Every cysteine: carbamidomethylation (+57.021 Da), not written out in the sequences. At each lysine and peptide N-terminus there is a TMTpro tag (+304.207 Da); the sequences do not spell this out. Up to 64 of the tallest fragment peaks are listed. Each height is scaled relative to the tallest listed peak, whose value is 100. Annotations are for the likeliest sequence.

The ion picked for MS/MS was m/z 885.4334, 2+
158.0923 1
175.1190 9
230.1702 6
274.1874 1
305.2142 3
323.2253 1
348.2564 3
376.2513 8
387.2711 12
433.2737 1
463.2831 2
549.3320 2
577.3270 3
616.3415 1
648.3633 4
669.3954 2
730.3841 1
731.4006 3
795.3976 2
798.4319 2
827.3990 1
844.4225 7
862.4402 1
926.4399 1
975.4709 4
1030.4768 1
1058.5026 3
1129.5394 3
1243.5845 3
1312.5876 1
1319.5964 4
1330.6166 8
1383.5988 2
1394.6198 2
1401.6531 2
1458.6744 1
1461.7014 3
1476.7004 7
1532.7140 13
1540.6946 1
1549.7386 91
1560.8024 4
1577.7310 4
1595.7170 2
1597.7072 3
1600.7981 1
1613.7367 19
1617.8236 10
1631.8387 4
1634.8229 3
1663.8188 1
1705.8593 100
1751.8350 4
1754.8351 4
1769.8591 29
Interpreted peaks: 158.09: y1-17; 175.12: y1; 274.19: y2; 305.21: whole tag; 348.26: a1; 376.25: b1; 387.27: y3; 463.28: b2; 549.33: a3; 577.33: b3; 616.34: y5; 648.36: b4; 730.38: y6; 731.40: b5-64; 795.40: b5; 827.40: y7-17; 844.42: y7; 862.44: b6-64; 926.44: b6; 975.47: y8; 1058.50: y9-64; 1129.54: y10-64; 1243.58: y11-64; 1319.60: b10-64; 1330.62: y12-64; 1383.60: b10; 1394.62: y12; 1577.73: b12-18; 1769.86: prec
Possible peptides:
* ASNAM(+15.99)MNNNDLVR (confident)
Modified residues: oxidation on M5
Elemental formula: C64[13C]7H121N21[15N]2O25S2
From protein: Tropomodulin-1 isoform X1 (TMOD1, A0A9F2RA88)
Organism: Python bivittatus

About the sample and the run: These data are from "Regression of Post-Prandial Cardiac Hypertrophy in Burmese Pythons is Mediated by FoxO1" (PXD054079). Organism(s): Python bivittatus. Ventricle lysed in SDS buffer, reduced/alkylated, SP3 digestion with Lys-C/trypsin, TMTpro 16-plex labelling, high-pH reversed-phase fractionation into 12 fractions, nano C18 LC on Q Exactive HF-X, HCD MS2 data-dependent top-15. Sample conditions: material: heart ventricle tissue; mixed: pooled feeding timepoints (TMT multiplex). Proteins were digested with trypsin. These spectra were measured on Q Exactive HF-X. Fragment peaks have been charge-reduced to 1+ wherever their charge could be determined.